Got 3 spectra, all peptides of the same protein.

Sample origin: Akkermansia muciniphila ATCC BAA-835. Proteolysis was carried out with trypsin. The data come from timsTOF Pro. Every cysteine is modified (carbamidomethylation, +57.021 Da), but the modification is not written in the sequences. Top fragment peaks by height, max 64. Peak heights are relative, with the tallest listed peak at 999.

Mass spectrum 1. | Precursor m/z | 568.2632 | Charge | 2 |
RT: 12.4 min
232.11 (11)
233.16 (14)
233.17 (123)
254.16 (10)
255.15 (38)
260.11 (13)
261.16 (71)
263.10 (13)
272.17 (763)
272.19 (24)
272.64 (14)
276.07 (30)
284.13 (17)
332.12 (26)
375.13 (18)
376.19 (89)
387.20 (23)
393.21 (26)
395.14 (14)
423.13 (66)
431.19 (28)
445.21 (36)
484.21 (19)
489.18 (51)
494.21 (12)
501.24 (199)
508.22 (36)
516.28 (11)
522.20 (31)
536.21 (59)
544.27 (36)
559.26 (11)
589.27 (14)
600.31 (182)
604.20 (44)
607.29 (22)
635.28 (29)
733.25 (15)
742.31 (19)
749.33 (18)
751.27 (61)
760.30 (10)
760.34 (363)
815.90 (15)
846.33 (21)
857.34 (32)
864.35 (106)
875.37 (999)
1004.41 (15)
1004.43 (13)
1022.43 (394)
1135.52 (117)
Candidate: IFDCVNDPR
Reliability: confident
Matched peaks:
internal CV-CO 232.11
a2 233.17
y2-H2O 254.16
y2-NH3 255.15
internal CV 260.11
b2 261.16
internal FD 263.10
y2 272.17
internal DC 276.07
internal DCV 375.13
b3 376.19
y3 387.20
internal FDC 423.13
y4-NH3 484.21
internal DCVN 489.18
y4 501.24
a4 508.22
internal FDCV 522.20
b4 536.21
prec-H2O++ 559.26
y5 600.31
a5 607.29
b5 635.28
b6 749.33
y6 760.34
b7 864.35
y7 875.37
y8-H2O 1004.43
y8 1022.43
prec 1135.52

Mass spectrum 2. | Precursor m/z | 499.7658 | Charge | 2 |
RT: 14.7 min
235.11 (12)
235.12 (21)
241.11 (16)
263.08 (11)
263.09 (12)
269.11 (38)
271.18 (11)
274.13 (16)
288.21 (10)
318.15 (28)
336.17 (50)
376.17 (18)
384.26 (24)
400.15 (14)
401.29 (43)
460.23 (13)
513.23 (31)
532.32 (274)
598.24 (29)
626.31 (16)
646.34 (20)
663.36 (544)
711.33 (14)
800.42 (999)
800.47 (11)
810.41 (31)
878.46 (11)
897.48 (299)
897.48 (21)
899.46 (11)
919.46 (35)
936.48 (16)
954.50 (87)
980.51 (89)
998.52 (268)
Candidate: TPHMMLLR
Reliability: confident
Matched peaks:
internal MM 263.09
internal HM 269.11
y2-NH3 271.18
y2 288.21
b3-H2O 318.15
b3 336.17
internal MML 376.17
y3-NH3 384.26
internal HMM 400.15
y3 401.29
internal HMML 513.23
y4 532.32
b5 598.24
y5-NH3 646.34
y5 663.36
b6 711.33
y6 800.42
y7 897.48
prec 998.52

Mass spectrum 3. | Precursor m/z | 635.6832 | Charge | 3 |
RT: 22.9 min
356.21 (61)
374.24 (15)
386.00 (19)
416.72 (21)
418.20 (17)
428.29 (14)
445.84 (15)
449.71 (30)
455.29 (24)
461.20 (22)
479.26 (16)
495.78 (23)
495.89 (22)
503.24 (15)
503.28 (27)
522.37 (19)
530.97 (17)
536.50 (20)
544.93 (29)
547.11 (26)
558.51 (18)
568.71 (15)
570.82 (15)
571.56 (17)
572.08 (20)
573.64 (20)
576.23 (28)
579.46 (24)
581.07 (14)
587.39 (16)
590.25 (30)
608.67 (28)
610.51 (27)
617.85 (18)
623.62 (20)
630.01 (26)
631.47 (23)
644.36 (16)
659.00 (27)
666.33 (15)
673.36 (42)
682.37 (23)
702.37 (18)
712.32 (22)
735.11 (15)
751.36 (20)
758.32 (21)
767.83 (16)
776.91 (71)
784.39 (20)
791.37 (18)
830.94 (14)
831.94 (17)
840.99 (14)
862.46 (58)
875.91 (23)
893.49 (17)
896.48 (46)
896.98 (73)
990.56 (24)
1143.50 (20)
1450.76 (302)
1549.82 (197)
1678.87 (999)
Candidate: LIEVSEMLKPVYEGLGK
Reliability: confident
Matched peaks:
b3 356.21
y4 374.24
b4 455.29
internal SEML 461.20
y9++ 495.78
y5 503.28
b10++ 570.82
y11++ 617.85
prec-NH3+++ 630.01
y12-H2O++ 673.36
y12++ 682.37
b7-H2O 784.39
y15-H2O++ 830.94
y8 862.46
y16++ 896.48
y16++ 13C 896.98
y9 990.56
y13 1450.76
y14 1549.82
y15 1678.87

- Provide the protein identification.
  Methylmalonyl-CoA carboxytransferase (Amuc_2034, B2UP73).

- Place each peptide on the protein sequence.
  TPHMMLLR (76-83), IFDCVNDPR (115-123), LIEVSEMLKPVYEGLGK (263-279).

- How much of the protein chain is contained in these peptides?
  7% (34 of 507 residues).